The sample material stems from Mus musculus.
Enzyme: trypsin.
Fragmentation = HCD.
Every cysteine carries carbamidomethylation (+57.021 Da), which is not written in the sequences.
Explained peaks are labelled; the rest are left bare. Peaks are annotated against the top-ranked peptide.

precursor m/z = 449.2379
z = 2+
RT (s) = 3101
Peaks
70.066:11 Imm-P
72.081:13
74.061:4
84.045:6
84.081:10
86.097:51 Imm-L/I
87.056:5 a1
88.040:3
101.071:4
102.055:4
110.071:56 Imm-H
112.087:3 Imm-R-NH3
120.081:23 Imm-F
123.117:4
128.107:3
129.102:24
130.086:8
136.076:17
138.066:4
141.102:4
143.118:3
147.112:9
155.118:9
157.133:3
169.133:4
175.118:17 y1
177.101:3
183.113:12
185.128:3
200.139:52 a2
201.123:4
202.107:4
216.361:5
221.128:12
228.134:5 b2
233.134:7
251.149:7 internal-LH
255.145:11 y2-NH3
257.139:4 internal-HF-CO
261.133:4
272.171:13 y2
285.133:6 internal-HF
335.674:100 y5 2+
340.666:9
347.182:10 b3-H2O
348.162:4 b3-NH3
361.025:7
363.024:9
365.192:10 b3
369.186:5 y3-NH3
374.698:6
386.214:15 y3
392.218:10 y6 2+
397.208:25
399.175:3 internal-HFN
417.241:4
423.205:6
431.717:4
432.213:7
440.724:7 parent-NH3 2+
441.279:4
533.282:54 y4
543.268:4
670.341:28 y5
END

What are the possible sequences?
#1 NLHFNPR | near certain, 99%

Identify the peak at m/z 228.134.
Ion: b2. m/z: 228.134. Corresponds to the first 2 residues (NL), charge 1+.

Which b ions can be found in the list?
b2 and b3.

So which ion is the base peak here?
m/z: 335.674 | Ion: y5 2+ | Description: the last 5 residues (HFNPR), charge 2+

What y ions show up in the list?
y1, y2, y3, y4, y5 and y6.